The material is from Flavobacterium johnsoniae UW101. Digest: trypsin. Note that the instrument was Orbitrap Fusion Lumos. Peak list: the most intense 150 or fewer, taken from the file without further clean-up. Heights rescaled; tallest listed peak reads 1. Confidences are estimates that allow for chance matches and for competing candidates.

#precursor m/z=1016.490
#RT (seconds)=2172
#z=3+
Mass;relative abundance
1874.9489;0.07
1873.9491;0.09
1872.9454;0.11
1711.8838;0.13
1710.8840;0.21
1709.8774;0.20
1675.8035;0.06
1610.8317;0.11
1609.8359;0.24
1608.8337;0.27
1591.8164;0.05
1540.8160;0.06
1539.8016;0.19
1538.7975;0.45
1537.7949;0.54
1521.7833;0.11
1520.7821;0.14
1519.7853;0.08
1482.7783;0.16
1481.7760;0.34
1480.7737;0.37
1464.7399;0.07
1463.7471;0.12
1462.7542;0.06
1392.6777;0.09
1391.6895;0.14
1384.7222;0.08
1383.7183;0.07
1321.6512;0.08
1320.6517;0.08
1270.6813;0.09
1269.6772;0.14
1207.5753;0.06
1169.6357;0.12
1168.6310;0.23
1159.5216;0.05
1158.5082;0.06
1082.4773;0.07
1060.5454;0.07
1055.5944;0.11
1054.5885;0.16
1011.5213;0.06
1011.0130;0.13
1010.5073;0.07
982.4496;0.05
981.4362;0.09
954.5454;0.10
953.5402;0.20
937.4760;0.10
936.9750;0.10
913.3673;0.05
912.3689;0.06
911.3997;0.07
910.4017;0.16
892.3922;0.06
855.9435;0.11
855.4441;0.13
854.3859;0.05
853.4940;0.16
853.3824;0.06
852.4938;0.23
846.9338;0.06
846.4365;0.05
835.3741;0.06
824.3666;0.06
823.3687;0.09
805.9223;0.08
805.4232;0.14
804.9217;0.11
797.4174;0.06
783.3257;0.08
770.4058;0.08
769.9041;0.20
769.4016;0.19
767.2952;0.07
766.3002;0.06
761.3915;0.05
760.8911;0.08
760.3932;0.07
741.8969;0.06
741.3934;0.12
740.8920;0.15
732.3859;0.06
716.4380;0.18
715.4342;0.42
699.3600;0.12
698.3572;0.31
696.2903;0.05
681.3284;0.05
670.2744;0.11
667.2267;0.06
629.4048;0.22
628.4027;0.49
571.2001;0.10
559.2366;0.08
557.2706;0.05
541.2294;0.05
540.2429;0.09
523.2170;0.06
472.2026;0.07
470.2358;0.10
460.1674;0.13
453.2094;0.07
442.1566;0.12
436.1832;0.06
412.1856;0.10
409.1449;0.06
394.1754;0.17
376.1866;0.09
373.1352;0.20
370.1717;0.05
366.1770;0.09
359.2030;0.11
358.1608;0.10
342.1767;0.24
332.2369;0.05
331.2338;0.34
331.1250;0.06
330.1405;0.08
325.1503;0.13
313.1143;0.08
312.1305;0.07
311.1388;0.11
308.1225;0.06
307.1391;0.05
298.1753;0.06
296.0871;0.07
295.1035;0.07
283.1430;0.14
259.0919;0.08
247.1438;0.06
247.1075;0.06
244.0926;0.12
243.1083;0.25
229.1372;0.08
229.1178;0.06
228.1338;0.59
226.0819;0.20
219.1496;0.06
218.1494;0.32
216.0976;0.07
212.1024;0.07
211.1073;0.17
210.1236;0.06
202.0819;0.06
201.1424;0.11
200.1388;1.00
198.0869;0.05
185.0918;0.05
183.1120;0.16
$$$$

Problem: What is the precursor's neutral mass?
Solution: Mass (neutral) 3046.448 Da, computed as (m/z − 1.00728) × 3.

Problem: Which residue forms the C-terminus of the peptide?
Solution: K (lysine).

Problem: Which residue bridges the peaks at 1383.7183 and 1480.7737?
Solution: Gap: 97.0554 | Match: proline (P) | Residue mass: 97.0528

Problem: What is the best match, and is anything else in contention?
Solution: NLNQSNEEVFYTAGPNTNTTHSPSILAK [0.99]

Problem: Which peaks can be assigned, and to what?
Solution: a2 (200.1388), b2 (228.1338), y15 (1537.7949), y6 (628.4027), y15 isotope (1538.7975), y7 (715.4342), y14 (1480.7737), y14 isotope (1481.7760), y3 (331.2338), y2 (218.1494), y16 (1608.8337), int. NQ (243.1083), b3 (342.1767), y16 isotope (1609.8359), y11 (1168.6310), y8 (852.4938), y6 isotope (629.4048), y17 isotope (1710.8840), int. NE-H2O (226.0819), y15++ isotope (769.9041), y9 (953.5402), y17 (1709.8774), int. NEE (373.1352), y15++ (769.4016), y15 2nd isotope (1539.8016), y7 isotope (716.4380), b2-NH3 (211.1073), int. FYT-H2O (394.1754), y14 2nd isotope (1482.7783), y8 isotope (853.4940), y10 (1054.5885), y14++ (740.8920), y15-NH3 (1520.7821), y12 (1269.6772), int. FY-CO (283.1430), y16++ isotope (805.4232), b3-NH3 (325.1503), y19++ isotope (1011.0130), y17++ (855.4441), y17 2nd isotope (1711.8838), int. SNEE (460.1674), int. NE (244.0926), y11 isotope (1169.6357), y14-NH3 (1463.7471), y14++ isotope (741.3934), y17++ isotope (855.9435), y10 isotope (1055.5944), y16 2nd isotope (1610.8317), y16++ (804.9217), a2 isotope (201.1424), y15-NH3 isotope (1521.7833), y18 (1872.9454), int. FY (311.1388), b4 (470.2358), y18++ isotope (937.4760), int. FYT (412.1856), y18++ (936.9750), y9 isotope (954.5454), int. EEV (358.1608), int. EVF (376.1866), y12 isotope (1270.6813), b5-NH3 (540.2429), y18 isotope (1873.9491), int. NQS (330.1405), int. SNE-H2O (313.1143), y15-H2O (1519.7853), y15-NH3++ (760.8911), y16++ 2nd isotope (805.9223), b7-NH3 (783.3257), y15++ 2nd isotope (770.4058), y13 isotope (1384.7222), b2 isotope (229.1372), int. EE (259.0919), int. PN (212.1024), y19++ (1010.5073), y13 (1383.7183), b4-NH3 (453.2094), y18 2nd isotope (1874.9489), int. NQS-H2O (312.1305), y15-H2O++ (760.3932), int. NEEV (472.2026), int. QS (216.0976), y14-NH3 isotope (1464.7399), int. SN (202.0819), b8-NH3 (912.3689), y14-H2O (1462.7542), y17-NH3++ (846.9338), int. PSI (298.1753), y15 3rd isotope (1540.8160), y19++ 2nd isotope (1011.5213), int. VF (247.1438), int. VF-CO (219.1496), int. SNE (331.1250), y14++ 2nd isotope (741.8969), int. EV (229.1178), b2-H2O (210.1236), b10-NH3 (1158.5082), int. QS-H2O (198.0869), int. GPNT (370.1717), y3 isotope (332.2369), b5 (557.2706), b10-NH3 isotope (1159.5216), y17-H2O++ (846.4365), y15-NH3++ isotope (761.3915), int. SP (185.0918), y16-NH3 (1591.8164), b8-NH3 isotope (913.3673)

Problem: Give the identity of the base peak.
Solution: The peak at m/z 200.1388 comes from a2, that is, the first 2 residues (NL), charge 1+, minus CO.

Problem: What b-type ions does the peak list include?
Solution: b2, b3, b4 and b5.

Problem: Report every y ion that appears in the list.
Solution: y2, y3, y6, y7, y8, y9, y10, y11, y12, y13, y14, y15, y16, y17, y18 and y19.